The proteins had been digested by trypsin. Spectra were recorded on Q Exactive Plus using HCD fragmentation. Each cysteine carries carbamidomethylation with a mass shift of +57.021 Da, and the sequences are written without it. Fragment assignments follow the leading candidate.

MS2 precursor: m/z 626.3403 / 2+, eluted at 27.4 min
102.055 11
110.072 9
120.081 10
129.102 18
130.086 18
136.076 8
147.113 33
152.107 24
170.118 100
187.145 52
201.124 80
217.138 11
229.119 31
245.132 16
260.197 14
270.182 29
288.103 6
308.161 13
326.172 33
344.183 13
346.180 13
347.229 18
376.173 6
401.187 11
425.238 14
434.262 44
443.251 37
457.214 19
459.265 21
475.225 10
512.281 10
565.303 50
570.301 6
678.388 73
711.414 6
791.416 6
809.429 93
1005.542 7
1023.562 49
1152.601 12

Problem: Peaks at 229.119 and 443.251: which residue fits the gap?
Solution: Gap of 214.132 observed, consistent with residue mass 214.132 for lysine (K) with hydroxyisobutyrylation.

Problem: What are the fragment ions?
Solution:
  102.06 immonium E
  129.10 y1-H2O
  130.09 y1-NH3
  147.11 y1
  201.12 a2
  217.14 int ML-CO
  229.12 b2
  245.13 int ML
  260.20 y2
  326.17 int EK[hydroxyisobutyryl]-H2O
  344.18 int EK[hydroxyisobutyryl]
  346.18 int K[hydroxyisobutyryl]M
  347.23 y3
  376.17 int MLM
  425.24 b3-H2O
  434.26 y4
  443.25 b3
  457.21 int EK[hydroxyisobutyryl]M-H2O
  459.27 int K[hydroxyisobutyryl]ML
  475.23 int EK[hydroxyisobutyryl]M
  512.28 y8²⁺
  565.30 y5
  678.39 y6
  791.42 y7-H2O
  809.43 y7
  1005.54 y8-H2O
  1023.56 y8
  1152.60 y9

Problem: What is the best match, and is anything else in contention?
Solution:
* VEK[hydroxyisobutyryl]MLMSSIK (prob. 0.90)

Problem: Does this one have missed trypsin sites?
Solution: There are none.

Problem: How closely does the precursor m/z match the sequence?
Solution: Theoretical m/z = 626.3380, thus error = +3.7 ppm.

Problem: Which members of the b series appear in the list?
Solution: b2 and b3.